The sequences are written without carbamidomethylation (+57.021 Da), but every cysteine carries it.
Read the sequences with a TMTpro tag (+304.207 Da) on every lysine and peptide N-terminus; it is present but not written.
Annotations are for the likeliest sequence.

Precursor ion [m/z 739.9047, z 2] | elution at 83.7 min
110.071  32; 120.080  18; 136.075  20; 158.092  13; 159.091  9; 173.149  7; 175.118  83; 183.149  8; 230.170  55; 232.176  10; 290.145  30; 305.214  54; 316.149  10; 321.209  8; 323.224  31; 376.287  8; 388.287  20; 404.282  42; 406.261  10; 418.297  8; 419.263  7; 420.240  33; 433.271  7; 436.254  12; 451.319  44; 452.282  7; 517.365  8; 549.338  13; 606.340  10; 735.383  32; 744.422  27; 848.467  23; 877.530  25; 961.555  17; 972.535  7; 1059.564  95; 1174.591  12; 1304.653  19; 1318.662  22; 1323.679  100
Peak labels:
158.092	y(1)-NH3
175.118	y(1)
290.145	y(2)
305.214	tag ion
316.149	internal SVE
420.240	b(1)
606.340	b(3)
735.383	b(4)
744.422	y(6)
848.467	b(5)
961.555	b(6)
972.535	y(8)
1059.564	y(9)
Best candidate: N[Deamidated]SVELLVEDR (confidence 99%)
Monoisotopic mass: 1477.7949 Da
Precursor error: -0.0 ppm
Intensity explained: 44%
Bonds covered: 8 of 9
Protein match: Filamin-B (Flnb, Q80X90)
Protein positions: 400-409

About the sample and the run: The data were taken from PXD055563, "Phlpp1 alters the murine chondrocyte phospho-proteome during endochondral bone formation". The sample analysed here came from Mus musculus. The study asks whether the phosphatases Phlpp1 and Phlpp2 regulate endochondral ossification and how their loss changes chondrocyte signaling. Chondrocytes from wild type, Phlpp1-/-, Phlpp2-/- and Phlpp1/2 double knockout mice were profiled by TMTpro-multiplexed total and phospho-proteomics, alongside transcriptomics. Experimental condition: material: chondrocytes; extract: total protein (unenriched); fraction: 12. Digestion was done with trypsin. The experiment used Orbitrap Fusion Lumos as its mass spectrometer.